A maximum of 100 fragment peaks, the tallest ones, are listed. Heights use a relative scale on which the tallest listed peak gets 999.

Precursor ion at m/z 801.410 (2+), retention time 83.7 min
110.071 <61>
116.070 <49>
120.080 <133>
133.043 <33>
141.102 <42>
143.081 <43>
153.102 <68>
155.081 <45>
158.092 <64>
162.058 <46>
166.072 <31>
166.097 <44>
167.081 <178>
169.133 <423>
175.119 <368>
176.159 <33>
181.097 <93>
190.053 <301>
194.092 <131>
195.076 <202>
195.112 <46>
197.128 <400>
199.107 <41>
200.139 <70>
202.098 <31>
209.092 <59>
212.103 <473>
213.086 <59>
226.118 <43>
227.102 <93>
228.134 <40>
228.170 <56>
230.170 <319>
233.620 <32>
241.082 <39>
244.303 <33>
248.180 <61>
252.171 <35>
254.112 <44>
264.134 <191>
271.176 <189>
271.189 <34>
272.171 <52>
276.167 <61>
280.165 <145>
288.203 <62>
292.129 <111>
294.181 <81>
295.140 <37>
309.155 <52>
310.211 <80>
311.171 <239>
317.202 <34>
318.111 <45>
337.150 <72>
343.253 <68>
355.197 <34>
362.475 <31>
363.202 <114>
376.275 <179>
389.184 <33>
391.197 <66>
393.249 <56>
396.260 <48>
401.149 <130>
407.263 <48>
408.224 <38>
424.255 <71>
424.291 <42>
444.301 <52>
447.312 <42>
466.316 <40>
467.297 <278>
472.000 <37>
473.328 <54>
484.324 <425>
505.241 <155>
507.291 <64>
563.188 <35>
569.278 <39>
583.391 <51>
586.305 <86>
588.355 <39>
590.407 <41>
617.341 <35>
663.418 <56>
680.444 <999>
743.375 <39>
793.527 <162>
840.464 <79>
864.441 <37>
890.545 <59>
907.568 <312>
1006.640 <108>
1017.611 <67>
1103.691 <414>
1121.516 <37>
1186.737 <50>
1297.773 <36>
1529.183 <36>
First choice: [Acetyl]-M[Oxidation]QT[Phospho]PVNIPVPVLR, probability 99%
Formula: C68H117N18O22PS
Theoretical neutral mass: 1600.8048 Da
Matched intensity: 44%
Bonds covered: 11 of 12
Source protein: Gem-associated protein 7 (GEMIN7, Q9H840)
Organism: Homo sapiens
Stretches of unproven order: P10-V11
Annotation: 175.119 -> y1 +R; 288.203 -> y2 +L; 484.324 -> y4 +PV; 583.391 -> y5 +V; 680.444 -> y6 +P; 793.527 -> y7 +I; 907.568 -> y8 +N; 1006.640 -> y9 +V; 1103.691 -> y10 +P; 190.053 -> b1 +[Acetyl]-M[Oxidation]; 318.111 -> b2 +Q; 158.092 -> y1-NH3; 271.176 -> y2-NH3; 466.316 -> y4-H2O; 467.297 -> y4-NH3; 663.418 -> y6-NH3; 890.545 -> y8-NH3; 1186.737 -> y11-H3PO4; 254.112 -> b2-CH4SO; 401.149 -> b3-H3PO4; 162.058 -> a1; 294.181 -> int. PVP; 310.211 -> int. IPV; 311.171 -> int. PVN; 393.249 -> int. PVPV; 407.263 -> int. IPVP; 424.255 -> int. PVNI

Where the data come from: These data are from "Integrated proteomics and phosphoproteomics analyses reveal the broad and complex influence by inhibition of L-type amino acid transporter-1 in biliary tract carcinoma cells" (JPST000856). The material is from Homo sapiens. Experimental condition: strain: KKU-100; material: biliary tract cancer cells; extract: IMAC phosphopeptide enrichment. Digestion enzyme: trypsin. Analysis was carried out on Q Exactive.